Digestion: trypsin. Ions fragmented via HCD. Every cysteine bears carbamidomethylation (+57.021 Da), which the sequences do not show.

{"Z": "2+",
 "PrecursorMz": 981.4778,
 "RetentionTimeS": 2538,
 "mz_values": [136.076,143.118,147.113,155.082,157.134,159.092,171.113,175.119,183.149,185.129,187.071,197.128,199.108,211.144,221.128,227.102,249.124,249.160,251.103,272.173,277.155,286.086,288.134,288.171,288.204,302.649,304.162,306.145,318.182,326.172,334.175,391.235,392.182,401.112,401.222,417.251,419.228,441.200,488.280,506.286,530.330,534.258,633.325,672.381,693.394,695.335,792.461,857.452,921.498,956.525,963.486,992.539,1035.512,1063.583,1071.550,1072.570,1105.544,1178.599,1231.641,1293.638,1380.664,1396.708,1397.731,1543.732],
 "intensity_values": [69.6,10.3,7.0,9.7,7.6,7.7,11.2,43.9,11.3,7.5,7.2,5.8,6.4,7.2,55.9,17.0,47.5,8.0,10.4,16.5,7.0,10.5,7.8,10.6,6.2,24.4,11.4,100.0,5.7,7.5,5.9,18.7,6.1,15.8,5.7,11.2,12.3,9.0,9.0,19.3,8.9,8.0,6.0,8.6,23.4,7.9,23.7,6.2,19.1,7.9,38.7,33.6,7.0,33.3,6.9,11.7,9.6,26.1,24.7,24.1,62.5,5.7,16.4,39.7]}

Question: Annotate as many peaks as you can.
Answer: [(175.12, "y1 +R"), (304.16, "y2 +E"), (417.25, "y3 +I"), (530.33, "y4 +L"), (693.39, "y5 +Y"), (792.46, "y6 +V"), (921.50, "y7 +E"), (992.54, "y8 +A"), (1063.58, "y9 +A"), (1178.60, "y10 +D"), (1293.64, "y11 +D"), (1380.66, "y12 +S"), (1543.73, "y13 +Y"), (249.12, "b2 +TF"), (306.15, "b3 +G"), (419.23, "b4 +L"), (288.13, "b3-H2O"), (401.22, "b4-H2O"), (221.13, "a2"), (391.24, "a4"), (143.12, "internal GL-CO"), (171.11, "internal GL"), (187.07, "internal DA"), (249.16, "internal LY-CO"), (251.10, "internal YS"), (277.16, "internal LY"), (318.18, "internal FGL"), (334.18, "internal GLY"), (392.18, "internal EVY"), (136.08, "imm(Y)")]

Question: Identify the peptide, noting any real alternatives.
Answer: TFGLYSDDAAEVYLIER (secure, 99%)

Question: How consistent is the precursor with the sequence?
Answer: The expected m/z is 981.4782, making the error -0.4 ppm.

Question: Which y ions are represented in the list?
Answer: y1, y2, y3, y4, y5, y6, y7, y8, y9, y10, y11, y12 and y13.